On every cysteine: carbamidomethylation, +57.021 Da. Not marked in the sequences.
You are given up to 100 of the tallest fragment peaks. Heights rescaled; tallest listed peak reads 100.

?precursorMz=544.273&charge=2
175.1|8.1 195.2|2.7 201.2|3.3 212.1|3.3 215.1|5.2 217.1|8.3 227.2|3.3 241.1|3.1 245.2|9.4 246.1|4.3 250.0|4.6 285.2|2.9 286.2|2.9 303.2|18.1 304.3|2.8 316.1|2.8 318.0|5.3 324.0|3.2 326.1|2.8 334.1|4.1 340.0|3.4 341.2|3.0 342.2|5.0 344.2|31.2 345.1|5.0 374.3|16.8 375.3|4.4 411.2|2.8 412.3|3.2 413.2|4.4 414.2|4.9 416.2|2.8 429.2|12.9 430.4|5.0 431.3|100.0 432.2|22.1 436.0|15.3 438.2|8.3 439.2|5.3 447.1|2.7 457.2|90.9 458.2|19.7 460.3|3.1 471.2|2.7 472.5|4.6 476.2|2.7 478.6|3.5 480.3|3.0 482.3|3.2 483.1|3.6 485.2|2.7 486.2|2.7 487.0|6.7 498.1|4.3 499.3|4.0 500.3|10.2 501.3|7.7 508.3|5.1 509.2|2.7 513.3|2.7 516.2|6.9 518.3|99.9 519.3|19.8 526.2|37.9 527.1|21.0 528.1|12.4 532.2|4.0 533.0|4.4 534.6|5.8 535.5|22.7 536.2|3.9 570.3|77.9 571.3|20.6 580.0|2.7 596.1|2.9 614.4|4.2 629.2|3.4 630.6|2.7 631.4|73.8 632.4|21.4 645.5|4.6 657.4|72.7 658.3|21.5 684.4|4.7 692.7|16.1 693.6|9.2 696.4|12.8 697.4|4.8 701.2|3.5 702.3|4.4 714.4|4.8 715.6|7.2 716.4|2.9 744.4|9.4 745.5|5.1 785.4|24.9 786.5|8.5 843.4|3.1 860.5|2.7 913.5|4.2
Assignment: [Formyl]-GEEILSGAQR, highly likely
Mods: formylation on the N-terminus
Elemental formula: C44H74N14O18
Intensity explained: 70%
Bond coverage: 8 of 9
Protein match: Aspartate--tRNA ligase, cytoplasmic (DARS1, P14868)
Protein positions: 422-431
Taxon: Homo sapiens
Measured neutral mass: 1086.531 Da
Order not shown by the fragments: G1-E2
Assigned peaks:
- y1, 175.1
- b2, 215.1
- y2-H2O, 285.2
- y2, 303.2
- b3-H2O, 326.1
- b3, 344.2
- y3, 374.3
- y3 isotope, 375.3
- a4, 429.2
- y4, 431.3
- y4 isotope, 432.2
- b4, 457.2
- b4 isotope, 458.2
- y5-H2O, 500.3
- y5, 518.3
- y5 isotope, 519.3
- parent-H2O++, 535.5
- b5, 570.3
- b5 isotope, 571.3
- y6-NH3, 614.4
- y6, 631.4
- y6 isotope, 632.4
- b6, 657.4
- b6 isotope, 658.3
- b7-H2O, 696.4
- b7-H2O isotope, 697.4
- b7, 714.4
- y7, 744.4
- y7 isotope, 745.5
- b8, 785.4
- b8 isotope, 786.5
- b9, 913.5

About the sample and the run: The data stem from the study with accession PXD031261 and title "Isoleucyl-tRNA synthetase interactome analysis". Source species: Homo sapiens. Conditions of this sample: strain: HEK293T; material: cells; extract: anti-Flag affinity purification eluate, in-gel tryptic digest. The peptides come from proteins digested with trypsin. Spectra from Orbitrap Fusion Lumos, fragmentation method CID. Low-resolution MS/MS; allow 0.5 m/z on fragment masses.